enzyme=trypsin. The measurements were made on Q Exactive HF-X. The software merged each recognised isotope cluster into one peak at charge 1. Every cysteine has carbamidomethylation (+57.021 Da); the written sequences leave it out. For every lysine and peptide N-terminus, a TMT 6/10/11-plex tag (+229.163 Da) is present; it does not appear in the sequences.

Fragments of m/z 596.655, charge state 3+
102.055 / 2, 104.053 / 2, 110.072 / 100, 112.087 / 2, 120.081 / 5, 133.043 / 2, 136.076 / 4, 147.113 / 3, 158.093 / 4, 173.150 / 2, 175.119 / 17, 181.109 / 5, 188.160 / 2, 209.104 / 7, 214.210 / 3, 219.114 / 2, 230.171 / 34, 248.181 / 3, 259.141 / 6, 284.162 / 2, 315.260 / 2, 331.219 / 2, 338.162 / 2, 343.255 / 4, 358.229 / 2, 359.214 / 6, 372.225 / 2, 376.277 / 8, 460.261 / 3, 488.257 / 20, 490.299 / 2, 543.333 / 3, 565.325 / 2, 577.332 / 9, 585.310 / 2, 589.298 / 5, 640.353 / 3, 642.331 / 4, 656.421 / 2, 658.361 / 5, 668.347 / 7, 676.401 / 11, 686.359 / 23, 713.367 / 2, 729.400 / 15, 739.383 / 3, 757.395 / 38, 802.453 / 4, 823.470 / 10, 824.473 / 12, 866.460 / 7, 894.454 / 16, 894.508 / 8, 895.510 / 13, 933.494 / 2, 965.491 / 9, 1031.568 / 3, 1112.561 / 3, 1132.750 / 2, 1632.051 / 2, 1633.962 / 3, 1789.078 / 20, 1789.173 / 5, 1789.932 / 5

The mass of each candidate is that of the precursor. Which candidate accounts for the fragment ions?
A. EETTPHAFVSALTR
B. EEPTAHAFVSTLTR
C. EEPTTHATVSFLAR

B. Ion matches (b and y): 4 for A, 15 for B and 5 for C.

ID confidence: confident, 99%
Annotated peaks: immonium E = 102.055, immonium H = 110.072, immonium R-NH3 = 112.087, immonium F = 120.081, y1-NH3 = 158.093, y1 = 175.119, int AH-CO = 181.109, int AH = 209.104, int AF = 219.114, tag ion = 230.171, y2-NH3 = 259.141, a1 = 331.219, b1 = 359.214, y3-NH3 = 372.225, a2 = 460.261, b2 = 488.257, y4 = 490.299, y5 = 577.332, b3 = 585.310, a4 = 658.361, b4-H2O = 668.347, y6 = 676.401, b4 = 686.359, a5 = 729.400, b5-H2O = 739.383, b5 = 757.395, y7 = 823.470, a6 = 866.460, b6 = 894.454, y8 = 894.508, b7 = 965.491, y9 = 1031.568, b8 = 1112.561